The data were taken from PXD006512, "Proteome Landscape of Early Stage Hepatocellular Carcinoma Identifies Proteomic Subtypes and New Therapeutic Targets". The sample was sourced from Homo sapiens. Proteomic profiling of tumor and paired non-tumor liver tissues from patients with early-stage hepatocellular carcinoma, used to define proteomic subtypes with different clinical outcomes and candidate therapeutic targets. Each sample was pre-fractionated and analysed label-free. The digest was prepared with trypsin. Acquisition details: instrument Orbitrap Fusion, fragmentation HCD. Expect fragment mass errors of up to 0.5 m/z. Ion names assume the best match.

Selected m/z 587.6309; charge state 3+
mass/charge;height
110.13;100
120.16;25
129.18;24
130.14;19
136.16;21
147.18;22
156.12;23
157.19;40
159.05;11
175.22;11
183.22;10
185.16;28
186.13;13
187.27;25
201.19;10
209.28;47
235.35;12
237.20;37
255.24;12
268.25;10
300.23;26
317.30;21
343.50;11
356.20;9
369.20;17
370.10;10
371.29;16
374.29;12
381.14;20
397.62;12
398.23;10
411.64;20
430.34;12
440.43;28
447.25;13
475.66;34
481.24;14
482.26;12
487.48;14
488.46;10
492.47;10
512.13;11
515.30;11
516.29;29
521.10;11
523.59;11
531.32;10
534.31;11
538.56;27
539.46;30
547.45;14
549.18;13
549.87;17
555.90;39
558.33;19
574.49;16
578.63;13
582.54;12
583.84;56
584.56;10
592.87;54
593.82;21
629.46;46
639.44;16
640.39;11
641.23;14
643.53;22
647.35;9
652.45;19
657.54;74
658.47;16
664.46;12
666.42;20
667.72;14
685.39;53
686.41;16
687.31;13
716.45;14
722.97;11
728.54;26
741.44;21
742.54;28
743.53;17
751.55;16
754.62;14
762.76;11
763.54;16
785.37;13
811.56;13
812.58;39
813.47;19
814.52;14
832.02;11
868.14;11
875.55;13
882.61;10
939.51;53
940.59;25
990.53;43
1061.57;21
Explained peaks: 147.18 (y1), 317.30 (y3), 430.34 (y4), 664.46 (y6), 811.56 (y7), 882.61 (y8), 939.51 (y9), 641.23 (y12^2), 812.58 (y15^2), 237.20 (b2), 481.24 (b4), 685.39 (b6), 440.43 (b8^2), 475.66 (b9^2), 592.87 (b11^2), 666.42 (b12^2), 722.97 (b13^2), 751.55 (b14^2), 129.18 (y1-18), 583.84 (b11-18^2), 657.54 (b12-18^2), 209.28 (a2), 110.13 (imm. H), 120.16 (imm. F), 686.41 (b6 isotope), 940.59 (y9 isotope)
Suggested sequence: HVEDGFHGAFSFLGLK
Certainty: near certain, 99%
Molecular formula: C83H117N21O22 | Calculated monoisotopic mass: 1759.8682 Da | Share of listed intensity explained: 40% | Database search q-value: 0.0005 | Protein match: Arylacetamide deacetylase (AADAC, P22760) | Position in protein: 367-382 | Organism: Homo sapiens | Order taken from the database: E3-D4, G5-F6